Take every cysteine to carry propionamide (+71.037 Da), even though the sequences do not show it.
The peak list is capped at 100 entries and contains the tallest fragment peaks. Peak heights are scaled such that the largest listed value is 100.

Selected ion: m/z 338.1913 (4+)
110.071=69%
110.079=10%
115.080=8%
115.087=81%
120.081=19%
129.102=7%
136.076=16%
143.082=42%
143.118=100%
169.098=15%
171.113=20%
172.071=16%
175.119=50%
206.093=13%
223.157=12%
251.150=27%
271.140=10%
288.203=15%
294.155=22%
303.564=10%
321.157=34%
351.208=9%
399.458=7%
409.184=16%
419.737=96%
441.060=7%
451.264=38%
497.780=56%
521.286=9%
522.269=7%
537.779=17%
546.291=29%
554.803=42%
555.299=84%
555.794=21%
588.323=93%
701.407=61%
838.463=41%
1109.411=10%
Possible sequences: {"AAVNGVHLHYLR": 0.99}
Mods: none; Precursor error: -0.2 ppm; Backbone bonds with an ion: 9 of 11; Protein match: Biphenyl hydrolase like (BPHL, F1MFG7); Observed mass: 1348.736 Da
What each peak is:
110.071,imm. H
115.087,a2
136.076,imm. Y
143.082,b2
143.118,int(AV-CO)
171.113,int(AV)
172.071,int(NG)
175.119,y1
223.157,int(HL-CO)
251.150,int(HL)
271.140,int(VNG)
288.203,y2
294.155,int(GVH)
351.208,y5^2+
419.737,y6^2+
451.264,y3
497.780,y8^2+
546.291,y9-NH3^2+
554.803,y9^2+
588.323,y4
701.407,y5
838.463,y6

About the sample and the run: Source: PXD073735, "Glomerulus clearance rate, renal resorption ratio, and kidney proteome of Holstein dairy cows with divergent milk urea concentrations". The material is from Bos taurus. Sample details: strain: German Holstein; material: kidney cortex and medulla; medium: total mixed ration, 15% crude protein. The enzyme used for digestion was trypsin. Spectra from Q Exactive HF.